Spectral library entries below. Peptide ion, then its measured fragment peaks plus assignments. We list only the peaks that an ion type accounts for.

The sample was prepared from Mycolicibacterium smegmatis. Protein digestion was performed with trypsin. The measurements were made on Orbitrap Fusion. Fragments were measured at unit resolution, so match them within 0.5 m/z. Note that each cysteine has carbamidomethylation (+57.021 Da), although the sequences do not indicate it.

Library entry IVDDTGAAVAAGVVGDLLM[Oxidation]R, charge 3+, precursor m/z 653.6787
720.36 [100] y6
185.15 [56] a2
175.15 [56] y1
819.49 [55] y7
743.38 [54] b8
721.33 [35] y6 isotope
842.55 [33] b9
820.51 [31] y7 isotope
213.11 [31] b2
548.35 [29] y4
457.34 [27] b10++
492.94 [26] b11++
663.32 [26] y5
1046.58 [23] y10
975.51 [22] y9
1117.66 [21] y11
913.55 [19] b10
443.19 [18] b4
157.10 [17] y1-H2O
976.51 [14] y9 isotope
559.33 [13] y11++
725.35 [13] b8-H2O
Confidence: 99%